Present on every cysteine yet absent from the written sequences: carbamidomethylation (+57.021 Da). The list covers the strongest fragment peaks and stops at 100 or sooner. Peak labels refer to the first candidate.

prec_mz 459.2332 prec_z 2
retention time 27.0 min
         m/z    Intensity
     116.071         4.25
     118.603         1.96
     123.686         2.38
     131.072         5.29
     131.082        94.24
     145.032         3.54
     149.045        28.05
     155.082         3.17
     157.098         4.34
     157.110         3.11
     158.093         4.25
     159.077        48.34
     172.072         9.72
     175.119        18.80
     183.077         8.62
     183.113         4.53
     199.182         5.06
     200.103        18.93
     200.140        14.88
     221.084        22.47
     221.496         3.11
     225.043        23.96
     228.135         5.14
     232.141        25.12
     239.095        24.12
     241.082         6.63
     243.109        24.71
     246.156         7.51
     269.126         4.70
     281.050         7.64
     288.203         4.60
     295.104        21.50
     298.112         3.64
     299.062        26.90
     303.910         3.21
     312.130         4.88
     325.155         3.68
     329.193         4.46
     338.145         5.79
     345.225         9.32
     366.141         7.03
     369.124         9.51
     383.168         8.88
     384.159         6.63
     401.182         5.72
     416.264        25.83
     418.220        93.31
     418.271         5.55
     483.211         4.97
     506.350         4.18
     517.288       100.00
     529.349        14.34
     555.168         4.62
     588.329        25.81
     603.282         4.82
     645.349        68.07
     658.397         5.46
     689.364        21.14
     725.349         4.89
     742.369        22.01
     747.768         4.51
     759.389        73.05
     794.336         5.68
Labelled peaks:
y1: 175.119
y2: 232.141
y3: 418.220
y4: 517.288
y5: 588.329
y6: 645.349
y7: 759.389
b2: 159.077
b5: 401.182
y1-H2O: 157.110
y1-NH3: 158.093
y7-NH3: 742.369
b4-H2O: 312.130
b5-H2O: 383.168
a2: 131.082
NG internal: 172.072
GAV internal: 228.135
ANG internal: 243.109
Proposed peptide: SANGAVWGR
How sure: high, 99%
PTMs: none
Monoisotopic mass: 916.4515 Da
Bond coverage: 7 of 8
Protein match: NADH dehydrogenase [ubiquinone] 1 alpha subcomplex assembly factor 8 (NDUFAF8, A1L188)
Protein positions: 2-10
Taxon: Homo sapiens
Observed mass: 916.452 Da

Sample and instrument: Organism: Homo sapiens. Enzyme used for proteolysis: trypsin. The technique used to fragment the peptides was HCD.